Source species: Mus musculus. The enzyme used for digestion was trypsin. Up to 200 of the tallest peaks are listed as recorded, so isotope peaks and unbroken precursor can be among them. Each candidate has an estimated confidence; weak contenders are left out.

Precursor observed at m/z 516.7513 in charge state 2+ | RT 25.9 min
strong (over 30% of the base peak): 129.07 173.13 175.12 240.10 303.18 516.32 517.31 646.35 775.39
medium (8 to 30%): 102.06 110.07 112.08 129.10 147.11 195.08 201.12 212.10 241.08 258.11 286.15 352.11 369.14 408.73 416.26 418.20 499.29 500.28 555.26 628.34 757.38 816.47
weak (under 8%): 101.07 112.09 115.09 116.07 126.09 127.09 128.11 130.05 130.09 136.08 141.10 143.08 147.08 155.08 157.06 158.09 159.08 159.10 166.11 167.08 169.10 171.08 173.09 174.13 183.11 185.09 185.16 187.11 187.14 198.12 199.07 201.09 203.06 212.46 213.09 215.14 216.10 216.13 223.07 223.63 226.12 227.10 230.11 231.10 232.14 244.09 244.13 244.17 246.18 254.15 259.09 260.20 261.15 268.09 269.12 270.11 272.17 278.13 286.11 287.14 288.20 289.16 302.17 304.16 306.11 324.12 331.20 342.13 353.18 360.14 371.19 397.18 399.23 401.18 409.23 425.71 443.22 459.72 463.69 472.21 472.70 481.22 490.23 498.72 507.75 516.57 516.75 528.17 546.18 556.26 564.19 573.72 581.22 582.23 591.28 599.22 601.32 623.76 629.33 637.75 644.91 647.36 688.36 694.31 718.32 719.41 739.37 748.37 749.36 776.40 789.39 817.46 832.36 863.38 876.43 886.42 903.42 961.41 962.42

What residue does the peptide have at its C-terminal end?
The residue is arginine (R).

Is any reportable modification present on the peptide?
No, there is none to report.

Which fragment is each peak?
immonium Q = 101.07 | a1 = 102.06 | immonium R-NH3 = 112.09 | y1-NH3 = 158.09 | y1-NH3 M+1 = 159.10 | y1 = 175.12 | internal TI-CO = 187.14 | internal ET-H2O = 213.09 | internal TI = 215.14 | a2 = 230.11 | internal ET = 231.10 | b2-H2O = 240.10 | b2-NH3 = 241.08 | b2 = 258.11 | internal EE = 259.09 | y2-NH3 = 286.15 | y2 = 303.18 | internal EET = 360.14 | b3-H2O = 369.14 | y3-NH3 = 399.23 | y3 = 416.26 | y7-H2O(2+) = 443.22 | y4-H2O = 499.29 | parent-H2O(2+) = 507.75 | b5-H2O = 599.22 | y5-H2O = 628.34 | y5-NH3 = 629.33 | y5 = 646.35 | y6-H2O = 757.38 | y6 = 775.39 | y6 M+1 = 776.40 | y7-NH3 = 886.42

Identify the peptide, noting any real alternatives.
EQEETIQR, high, 95%

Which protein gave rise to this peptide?
Syntaxin-5 (Stx5, Q8K1E0), residues 296 to 303.